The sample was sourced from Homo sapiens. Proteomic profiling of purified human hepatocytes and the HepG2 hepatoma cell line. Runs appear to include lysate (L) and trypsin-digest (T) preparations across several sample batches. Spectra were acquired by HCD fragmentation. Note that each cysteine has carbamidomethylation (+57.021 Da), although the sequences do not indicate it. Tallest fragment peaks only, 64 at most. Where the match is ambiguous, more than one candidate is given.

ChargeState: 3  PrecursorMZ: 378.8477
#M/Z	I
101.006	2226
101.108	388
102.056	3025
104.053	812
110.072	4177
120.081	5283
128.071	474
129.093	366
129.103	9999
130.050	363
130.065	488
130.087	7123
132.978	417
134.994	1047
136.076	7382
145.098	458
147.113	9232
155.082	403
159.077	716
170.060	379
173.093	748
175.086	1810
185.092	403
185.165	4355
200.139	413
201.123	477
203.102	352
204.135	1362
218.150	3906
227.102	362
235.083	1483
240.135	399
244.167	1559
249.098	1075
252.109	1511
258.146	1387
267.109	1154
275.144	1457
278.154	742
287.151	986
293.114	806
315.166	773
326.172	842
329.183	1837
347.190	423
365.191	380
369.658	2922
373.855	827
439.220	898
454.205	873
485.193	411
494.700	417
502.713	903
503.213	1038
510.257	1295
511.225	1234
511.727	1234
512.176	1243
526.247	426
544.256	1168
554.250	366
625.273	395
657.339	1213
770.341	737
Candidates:
#1 LNHEMYEAK [99%]
Modifications: none; Molecular formula: C49H75N13O16S; Monoisotopic mass: 1133.5175 Da; Matched intensity: 60%; Precursor neutral mass: 1133.521 Da; Order taken from the database: E4-M5
Fragment matches:
y1-H2O	129.103
y1	147.113
imm(Y)	136.076
y1-NH3	130.087
imm(H)	110.072
y2	218.150
imm(E)	102.056
y3-H2O	329.183
internal NH	252.109
y4	510.257
y8^2	511.225
y8^2 M+1	511.727
internal HE	267.109
internal HE-H2O	249.098
y8-NH3^2 M+1	503.213
y8-NH3^2	502.713
y7^2	454.205
imm(M)	104.053
internal YE	293.114
y6	770.341
y2-NH3	201.123
y3	347.190
a2	200.139
b5	625.273
imm(K)	101.108
b3	365.191